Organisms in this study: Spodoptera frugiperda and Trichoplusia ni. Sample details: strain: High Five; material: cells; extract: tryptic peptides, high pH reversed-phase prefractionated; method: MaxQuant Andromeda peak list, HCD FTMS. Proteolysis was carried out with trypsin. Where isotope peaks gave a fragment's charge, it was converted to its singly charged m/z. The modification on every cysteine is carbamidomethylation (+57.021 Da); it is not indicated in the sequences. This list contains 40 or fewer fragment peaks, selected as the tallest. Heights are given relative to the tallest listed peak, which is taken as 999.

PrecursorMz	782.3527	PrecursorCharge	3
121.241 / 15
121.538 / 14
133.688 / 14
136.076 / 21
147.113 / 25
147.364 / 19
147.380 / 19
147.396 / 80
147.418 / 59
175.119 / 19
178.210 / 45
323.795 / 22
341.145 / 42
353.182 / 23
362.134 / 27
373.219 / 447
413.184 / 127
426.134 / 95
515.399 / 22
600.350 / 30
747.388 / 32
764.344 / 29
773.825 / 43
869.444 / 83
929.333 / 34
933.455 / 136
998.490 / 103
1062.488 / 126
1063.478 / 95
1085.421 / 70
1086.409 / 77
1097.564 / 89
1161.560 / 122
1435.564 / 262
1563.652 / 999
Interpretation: YDM[+15.9949]YPAGDVGVVEGEM[+15.9949]NIPTR
Chance of being right: 99%
Molecular formula: C100H153N25O36S2
Calculated monoisotopic mass: 2344.0351 Da
Intensity explained: 43%
Bond coverage: 10 of 20
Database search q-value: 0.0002
Measured neutral mass: 2344.036 Da
Order not shown by the fragments: Y1-M3, Y4-D8, V9-G10, G14-E15, N17-I18, P19-T20
Peak labels:
121.241 / 15 none
121.538 / 14 none
133.688 / 14 none
136.076 / 21 immonium Y
147.113 / 25 none
147.364 / 19 none
147.380 / 19 none
147.396 / 80 none
147.418 / 59 none
175.119 / 19 y1
178.210 / 45 none
323.795 / 22 none
341.145 / 42 internal PAGD
353.182 / 23 none
362.134 / 27 b3-CH4SO
373.219 / 447 y3
413.184 / 127 none
426.134 / 95 b3
515.399 / 22 none
600.350 / 30 y5
747.388 / 32 y6
764.344 / 29 none
773.825 / 43 none
869.444 / 83 y8-CH4SO
929.333 / 34 b8
933.455 / 136 y8
998.490 / 103 y9-CH4SO
1062.488 / 126 y9
1063.478 / 95 none
1085.421 / 70 b10
1086.409 / 77 none
1097.564 / 89 y10-CH4SO
1161.560 / 122 y10
1435.564 / 262 none
1563.652 / 999 none